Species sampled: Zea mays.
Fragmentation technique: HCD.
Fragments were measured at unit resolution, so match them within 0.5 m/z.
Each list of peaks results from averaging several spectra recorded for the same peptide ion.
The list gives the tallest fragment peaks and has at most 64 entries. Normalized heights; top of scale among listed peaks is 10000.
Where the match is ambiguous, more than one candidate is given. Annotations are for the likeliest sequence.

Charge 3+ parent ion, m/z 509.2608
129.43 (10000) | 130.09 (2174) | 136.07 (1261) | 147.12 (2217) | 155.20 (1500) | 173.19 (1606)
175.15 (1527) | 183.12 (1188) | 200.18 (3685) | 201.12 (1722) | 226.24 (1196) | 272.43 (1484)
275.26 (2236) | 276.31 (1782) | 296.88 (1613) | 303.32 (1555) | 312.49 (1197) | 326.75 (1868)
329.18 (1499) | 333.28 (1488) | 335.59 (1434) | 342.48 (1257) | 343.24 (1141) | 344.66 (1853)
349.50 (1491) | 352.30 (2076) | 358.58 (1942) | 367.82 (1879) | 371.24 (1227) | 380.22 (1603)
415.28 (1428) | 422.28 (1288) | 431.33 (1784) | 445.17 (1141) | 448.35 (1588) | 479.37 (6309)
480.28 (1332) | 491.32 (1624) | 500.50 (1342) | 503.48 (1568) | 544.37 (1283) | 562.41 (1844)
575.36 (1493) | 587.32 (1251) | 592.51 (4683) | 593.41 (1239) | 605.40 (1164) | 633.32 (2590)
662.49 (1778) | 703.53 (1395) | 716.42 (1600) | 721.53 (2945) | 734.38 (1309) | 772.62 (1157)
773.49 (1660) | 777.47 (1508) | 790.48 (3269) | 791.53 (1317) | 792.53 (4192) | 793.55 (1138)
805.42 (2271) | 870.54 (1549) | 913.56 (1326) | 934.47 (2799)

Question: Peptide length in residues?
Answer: Residues: 13.

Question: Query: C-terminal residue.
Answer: The residue is lysine (K).

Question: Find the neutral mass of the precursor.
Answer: 1524.761 Da. Working: subtract the proton mass 1.00728 from the m/z, then multiply by 3.

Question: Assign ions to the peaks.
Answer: y1+ +K (147.12), y2+ +K (275.26), y3+ +F (422.28), y4+ +G (479.37), y5+ +L (592.51), y5++ (296.88), y6+ +E (721.53), y7+ +A (792.53), b3+ +ERE (415.28), b5+ +M(+15.99)A (633.32), b6+ +T (734.38), b6++ (367.82), b7+ +A (805.42), b8+ +E (934.47), p-H2O+++ (503.48), y4+ iso1 (480.28), y5+ iso1 (593.41), y7+ iso1 (793.55)

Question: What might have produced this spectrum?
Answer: EREM(+15.99)ATAELGFKK
P(correct): 99%

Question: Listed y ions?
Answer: y1, y2, y3, y4, y5, y6 and y7.

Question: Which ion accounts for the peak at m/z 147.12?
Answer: Assignment for m/z 147.12: y1+, i.e. the last residue (K), charge 1+.

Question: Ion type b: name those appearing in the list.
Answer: b3, b5, b6, b7 and b8.